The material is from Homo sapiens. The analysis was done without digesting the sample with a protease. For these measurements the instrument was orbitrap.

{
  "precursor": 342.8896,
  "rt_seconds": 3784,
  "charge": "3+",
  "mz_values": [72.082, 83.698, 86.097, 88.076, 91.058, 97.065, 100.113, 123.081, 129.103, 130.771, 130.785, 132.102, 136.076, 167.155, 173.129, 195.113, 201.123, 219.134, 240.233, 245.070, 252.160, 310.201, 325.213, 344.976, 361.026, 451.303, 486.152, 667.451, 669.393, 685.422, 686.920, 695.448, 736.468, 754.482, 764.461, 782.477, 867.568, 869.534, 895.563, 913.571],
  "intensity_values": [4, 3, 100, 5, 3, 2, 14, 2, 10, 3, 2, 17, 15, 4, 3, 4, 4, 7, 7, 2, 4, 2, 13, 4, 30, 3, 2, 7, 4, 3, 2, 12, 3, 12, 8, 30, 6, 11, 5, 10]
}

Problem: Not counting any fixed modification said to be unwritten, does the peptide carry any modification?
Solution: No modifications to list.

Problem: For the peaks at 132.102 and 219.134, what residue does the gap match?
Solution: The observed gap, 87.032, agrees with the residue mass of serine (S), 87.032.

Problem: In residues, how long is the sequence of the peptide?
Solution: Residues: 9.

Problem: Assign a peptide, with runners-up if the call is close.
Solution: LPKDKLISL
P(correct): 98%

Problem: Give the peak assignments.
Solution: {"86.097": "imm. L/I", "132.102": "y1", "201.123": "y2-H2O", "219.134": "y2", "667.451": "a6", "695.448": "b6", "867.568": "a8", "895.563": "b8", "913.571": "y8"}

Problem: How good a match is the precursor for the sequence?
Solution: The theoretical m/z is 342.8901, which gives an error of -1.5 ppm.